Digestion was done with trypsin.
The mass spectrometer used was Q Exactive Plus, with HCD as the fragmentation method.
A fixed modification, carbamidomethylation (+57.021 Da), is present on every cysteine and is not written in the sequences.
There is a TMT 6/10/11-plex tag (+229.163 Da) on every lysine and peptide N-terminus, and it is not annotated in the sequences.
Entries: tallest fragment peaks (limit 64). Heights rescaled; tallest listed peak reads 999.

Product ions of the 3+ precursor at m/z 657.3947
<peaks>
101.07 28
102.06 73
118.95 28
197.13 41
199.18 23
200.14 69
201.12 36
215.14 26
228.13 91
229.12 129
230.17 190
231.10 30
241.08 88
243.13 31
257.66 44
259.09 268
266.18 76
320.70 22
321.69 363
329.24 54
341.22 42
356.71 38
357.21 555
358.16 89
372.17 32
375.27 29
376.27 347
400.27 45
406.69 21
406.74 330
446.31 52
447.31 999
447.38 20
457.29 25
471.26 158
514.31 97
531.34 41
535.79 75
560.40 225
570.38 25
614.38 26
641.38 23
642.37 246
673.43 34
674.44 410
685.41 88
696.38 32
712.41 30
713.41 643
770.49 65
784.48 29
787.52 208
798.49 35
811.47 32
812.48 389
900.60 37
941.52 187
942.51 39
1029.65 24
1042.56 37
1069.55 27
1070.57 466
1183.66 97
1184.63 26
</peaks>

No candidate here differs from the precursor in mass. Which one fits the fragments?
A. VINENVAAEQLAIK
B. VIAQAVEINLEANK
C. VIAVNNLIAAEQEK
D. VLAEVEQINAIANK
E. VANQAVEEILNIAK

VANQAVEEILNIAK, labeled E. Count of matched b and y ions: 4 for A, 2 for B, 2 for C, 3 for D and 15 for E.

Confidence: 99%
Labelled peaks:
101.07  imm. Q
102.06  imm. E
200.14  int(LN-CO)
201.12  int(VE-CO)
215.14  int(EI-CO)
228.13  int(LN)
229.12  int(VE)
230.17  intact tag
231.10  int(EE-CO)
241.08  int(EE-H2O)
243.13  int(EI)
259.09  int(EE)
329.24  b1
341.22  int(ILN)
358.16  int(VEE)
372.17  int(EEI)
376.27  y1
400.27  b2
447.31  y2
514.31  b3
560.40  y3
614.38  a4
642.37  b4
674.44  y4
685.41  a5
696.38  b5-NH3
713.41  b5
770.49  y5-NH3
784.48  a6
787.52  y5
812.48  b6
900.60  y6
941.52  b7
1029.65  y7
1070.57  b8